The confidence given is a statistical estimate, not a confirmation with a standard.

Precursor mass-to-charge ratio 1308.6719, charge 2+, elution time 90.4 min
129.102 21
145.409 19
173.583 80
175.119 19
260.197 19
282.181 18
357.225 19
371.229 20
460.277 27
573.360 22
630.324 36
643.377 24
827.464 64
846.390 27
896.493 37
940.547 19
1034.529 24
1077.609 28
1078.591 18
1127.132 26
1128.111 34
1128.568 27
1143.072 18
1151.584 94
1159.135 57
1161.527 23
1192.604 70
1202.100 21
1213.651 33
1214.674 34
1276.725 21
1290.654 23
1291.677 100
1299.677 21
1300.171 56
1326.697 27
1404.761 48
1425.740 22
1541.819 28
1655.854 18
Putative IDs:
#1 KLEGDSTDLSDQIAELQAQIAELK at M+1	very low
#2 KLEGDSTDLSDQIAELQAQ[Deamidated]IAELK	very low
#3 KLEGDSTDLSDQIAELQ[Deamidated]AQIAELK	very low
Neutral mass: 2615.329 Da (M+1 peak)
Fragment matches for the leading candidate:
129.102 y1-H2O
260.197 y2
371.229 b3
460.277 y4
573.360 y5
846.390 b8
1161.527 b11

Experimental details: The sample was obtained from Mus musculus. Recorded for this sample: material: lacrimal gland; strain: NOR/LtJ (NOD-derived); health: Sjögren's disease model (dry eye); time: 38 weeks of age; extract: urea lysate, S-Trap tryptic digest. Enzyme used for proteolysis: trypsin. Measured on Orbitrap Fusion ETD (HCD).